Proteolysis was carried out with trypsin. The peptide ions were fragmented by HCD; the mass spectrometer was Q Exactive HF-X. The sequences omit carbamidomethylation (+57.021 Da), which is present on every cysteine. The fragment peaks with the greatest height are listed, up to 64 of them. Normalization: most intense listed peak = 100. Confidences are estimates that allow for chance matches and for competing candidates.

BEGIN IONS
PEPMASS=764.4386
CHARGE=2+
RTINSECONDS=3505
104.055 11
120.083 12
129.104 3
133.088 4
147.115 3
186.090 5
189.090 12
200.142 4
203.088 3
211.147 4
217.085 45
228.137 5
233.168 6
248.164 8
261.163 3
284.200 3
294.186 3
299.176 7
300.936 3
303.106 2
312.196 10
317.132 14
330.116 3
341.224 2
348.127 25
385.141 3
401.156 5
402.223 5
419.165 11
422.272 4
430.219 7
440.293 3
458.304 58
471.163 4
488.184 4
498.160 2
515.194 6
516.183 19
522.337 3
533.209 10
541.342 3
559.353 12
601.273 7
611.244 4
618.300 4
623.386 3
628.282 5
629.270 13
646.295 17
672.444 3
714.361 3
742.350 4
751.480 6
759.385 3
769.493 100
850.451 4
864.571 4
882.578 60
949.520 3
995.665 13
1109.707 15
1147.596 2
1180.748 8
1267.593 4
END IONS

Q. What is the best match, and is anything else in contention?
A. SEMANILPLTPLTK, 99%

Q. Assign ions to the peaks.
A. 147.115 y1 +K, 248.164 y2 +T, 458.304 y4 +PL, 559.353 y5 +T, 672.444 y6 +L, 769.493 y7 +P, 882.578 y8 +L, 995.665 y9 +I, 1109.707 y10 +N, 1180.748 y11 +A, 217.085 b2 +SE, 348.127 b3 +M, 419.165 b4 +A, 533.209 b5 +N, 646.295 b6 +I, 759.385 b7 +L, 129.104 y1-H2O, 440.293 y4-H2O, 541.342 y5-H2O, 751.480 y7-H2O, 864.571 y8-H2O, 330.116 b3-H2O, 401.156 b4-H2O, 515.194 b5-H2O, 516.183 b5-NH3, 628.282 b6-H2O, 629.270 b6-NH3, 742.350 b7-NH3, 189.090 a2, 618.300 a6, 186.090 int AN, 200.142 int NI-CO, 203.088 int MA, 211.147 int LP, 228.137 int NI, 294.186 int PLT-H2O, 299.176 int ANI, 312.196 int PLT, 317.132 int MAN, 341.224 int NIL, 430.219 int MANI, 522.337 int PLTPL, 623.386 int PLTPLT, 104.055 immonium M

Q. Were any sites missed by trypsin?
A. No, none.